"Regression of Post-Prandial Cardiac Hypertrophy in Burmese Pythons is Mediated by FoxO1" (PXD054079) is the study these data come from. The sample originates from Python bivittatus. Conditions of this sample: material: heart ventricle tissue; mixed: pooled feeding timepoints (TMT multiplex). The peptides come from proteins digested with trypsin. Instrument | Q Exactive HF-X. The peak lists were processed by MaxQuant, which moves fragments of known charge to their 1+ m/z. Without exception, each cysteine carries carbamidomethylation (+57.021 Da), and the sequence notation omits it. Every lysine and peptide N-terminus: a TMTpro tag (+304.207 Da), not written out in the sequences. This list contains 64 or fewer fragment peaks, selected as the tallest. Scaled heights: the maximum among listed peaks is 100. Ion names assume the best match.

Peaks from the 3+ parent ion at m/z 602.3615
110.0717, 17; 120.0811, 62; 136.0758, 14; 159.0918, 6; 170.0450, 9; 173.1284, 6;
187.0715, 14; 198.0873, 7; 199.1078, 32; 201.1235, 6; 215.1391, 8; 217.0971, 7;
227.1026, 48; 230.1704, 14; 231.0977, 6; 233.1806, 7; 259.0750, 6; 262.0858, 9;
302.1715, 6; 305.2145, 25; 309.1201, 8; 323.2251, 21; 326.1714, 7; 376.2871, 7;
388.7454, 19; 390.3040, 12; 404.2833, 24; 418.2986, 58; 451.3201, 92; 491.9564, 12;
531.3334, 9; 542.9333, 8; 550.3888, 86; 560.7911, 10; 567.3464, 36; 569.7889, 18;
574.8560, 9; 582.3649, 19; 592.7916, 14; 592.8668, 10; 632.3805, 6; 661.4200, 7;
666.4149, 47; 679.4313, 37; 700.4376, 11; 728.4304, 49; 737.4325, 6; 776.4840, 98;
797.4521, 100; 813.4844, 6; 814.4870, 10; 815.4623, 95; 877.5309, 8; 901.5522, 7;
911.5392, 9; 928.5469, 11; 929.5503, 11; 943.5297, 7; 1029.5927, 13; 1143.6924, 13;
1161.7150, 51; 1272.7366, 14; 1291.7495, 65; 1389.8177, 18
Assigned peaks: imm(F) (120.0811), imm(Y) (136.0758), int. SI-CO (173.1284), int. TP (199.1078), int. SI (201.1235), int. IT (215.1391), int. PE (227.1026), int. SIT (302.1715), tag ion (305.2145), int. PEV (326.1714), y4^2+ (388.7454), a1 (390.3040), b1 (418.2986), y1 (451.3201), y2 (550.3888), y3-H2O (661.4200), y3 (679.4313), a3 (700.4376), b3 (728.4304), y4 (776.4840), b4-H2O (797.4521), b4 (815.4623), y5 (877.5309), b5 (928.5469), b5 isotope (929.5503), b6 (1029.5927)
Proposed peptide: LYFSITPEVK
Estimated probability: 99%
Competing matches: none in contention
Mods: only the fixed ones | Chemical formula: C74[13C]14H139N13[15N]4O22 | Intensity explained: 62% | Bond coverage: 8 of 9 | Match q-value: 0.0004 | Species: Python bivittatus